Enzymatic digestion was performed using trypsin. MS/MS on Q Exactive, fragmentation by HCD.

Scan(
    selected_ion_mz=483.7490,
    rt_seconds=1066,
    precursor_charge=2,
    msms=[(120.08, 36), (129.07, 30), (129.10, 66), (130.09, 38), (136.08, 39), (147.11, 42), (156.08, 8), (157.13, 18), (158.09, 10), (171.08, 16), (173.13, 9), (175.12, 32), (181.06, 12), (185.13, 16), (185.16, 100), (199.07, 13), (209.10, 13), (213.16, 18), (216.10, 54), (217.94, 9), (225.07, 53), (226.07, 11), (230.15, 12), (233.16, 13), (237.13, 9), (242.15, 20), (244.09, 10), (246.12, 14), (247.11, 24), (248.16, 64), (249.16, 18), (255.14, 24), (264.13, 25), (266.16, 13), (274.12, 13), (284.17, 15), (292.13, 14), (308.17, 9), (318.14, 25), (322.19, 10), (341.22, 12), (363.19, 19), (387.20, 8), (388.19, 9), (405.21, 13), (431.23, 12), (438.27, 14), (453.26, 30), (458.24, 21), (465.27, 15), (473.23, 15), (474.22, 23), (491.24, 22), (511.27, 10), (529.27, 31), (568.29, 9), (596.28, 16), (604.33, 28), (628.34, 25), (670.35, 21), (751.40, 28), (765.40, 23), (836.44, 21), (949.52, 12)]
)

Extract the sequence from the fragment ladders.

For precursor m/z 483.7490 and charge 2+: neutral mass 965.483 Da.

y series, read from the C-terminus, starting from water plus a proton (19.018):
y1 147.11: +128.09 = K
y2 248.16: +101.05 = T
y3 363.19: +115.03 = D
y4 491.24: +128.05 = Q
y5 604.33: +113.09 = L/I
y6 751.40: +147.07 = F
What remains between the final y ion and the whole peptide (MH+)? 215.09 = tentatively N + T, or Q + S, order unknown

That gives {215.09}FLQDTK; these steps do not settle the rest. L stands for leucine or isoleucine, which have the same mass.

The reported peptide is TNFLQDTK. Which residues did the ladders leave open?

215.09 = TN (calculated 215.091)
Total: 965.482 Da calculated, 965.483 Da from the precursor.

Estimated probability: 99%
Labelled peaks: 147.11 (y1), 248.16 (y2), 363.19 (y3), 491.24 (y4), 246.12 (y4 2+), 604.33 (y5), 751.40 (y6), 216.10 (b2), 129.10 (y1-H2O), 130.09 (y1-NH3), 230.15 (y2-H2O), 473.23 (y4-H2O), 474.22 (y4-NH3), 199.07 (b2-NH3), 458.24 (b4-H2O), 120.08 (immonium F)